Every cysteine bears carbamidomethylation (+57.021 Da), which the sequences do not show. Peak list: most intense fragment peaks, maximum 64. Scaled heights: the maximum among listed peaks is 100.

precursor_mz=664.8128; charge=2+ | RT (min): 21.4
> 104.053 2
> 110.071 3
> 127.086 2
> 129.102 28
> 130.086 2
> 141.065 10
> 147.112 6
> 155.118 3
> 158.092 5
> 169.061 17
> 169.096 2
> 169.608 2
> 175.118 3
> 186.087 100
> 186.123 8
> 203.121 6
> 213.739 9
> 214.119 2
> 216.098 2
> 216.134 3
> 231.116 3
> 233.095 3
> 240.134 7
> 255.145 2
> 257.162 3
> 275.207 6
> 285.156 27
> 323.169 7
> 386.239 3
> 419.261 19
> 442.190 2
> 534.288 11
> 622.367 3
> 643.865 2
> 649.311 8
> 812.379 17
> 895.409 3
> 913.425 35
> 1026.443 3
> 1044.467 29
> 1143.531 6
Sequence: ANVMTYDDGSKK
Chance of being right: 99%
Modified residues: none
Mass error: +2.4 ppm
Backbone bonds with an ion: 9 of 11
Neutral mass: 1327.611 Da
Order not fixed by the main ion series: A1-N2, G9-S10
Ions assigned: b2 = 186.087, y8 = 913.425, y9 = 1044.467, y1-H2O = 129.102, b3 = 285.156, y4 = 419.261, b2-NH3 = 169.061, y7 = 812.379, y5 = 534.288, int NV-CO = 186.123, y6 = 649.311, y2 = 275.207, int VM-CO = 203.121, y10 = 1143.531, y1 = 147.112, a2 = 158.092, int SK = 216.134, int VM = 231.116, y8-H2O = 895.409, a3 = 257.162, int MT = 233.095, int NV = 214.119, imm(M) = 104.053, y1-NH3 = 130.086

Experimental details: The sample was prepared from Dreissena polymorpha. Digestion protease: trypsin. Acquired on Q Exactive HF.